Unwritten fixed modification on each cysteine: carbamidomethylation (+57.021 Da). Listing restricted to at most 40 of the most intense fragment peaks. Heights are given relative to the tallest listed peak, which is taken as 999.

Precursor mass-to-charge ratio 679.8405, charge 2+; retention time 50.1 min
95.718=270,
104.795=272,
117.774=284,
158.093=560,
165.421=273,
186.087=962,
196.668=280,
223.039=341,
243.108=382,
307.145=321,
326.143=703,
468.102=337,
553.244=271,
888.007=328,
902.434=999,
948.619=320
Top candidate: NAGTLPENAALCK (90%)
Formula: C56H95N17O20S | Calculated mass: 1357.6660 Da | Error: +0.3 ppm | Cleavages seen: 4 of 12 | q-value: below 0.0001 | Organism: Streptococcus pneumoniae | Precursor neutral mass: 1357.666 Da
Explained peaks: a2 158.093 | b2 186.087 | b3 243.108 | y2 307.145 | b4-H2O 326.143 | y8 902.434

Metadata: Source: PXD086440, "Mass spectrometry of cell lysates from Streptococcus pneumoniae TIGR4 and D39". The study covers Streptococcus pneumoniae TIGR4 and Streptococcus pneumoniae D39. The protease used was trypsin. Data were collected on Q Exactive HF.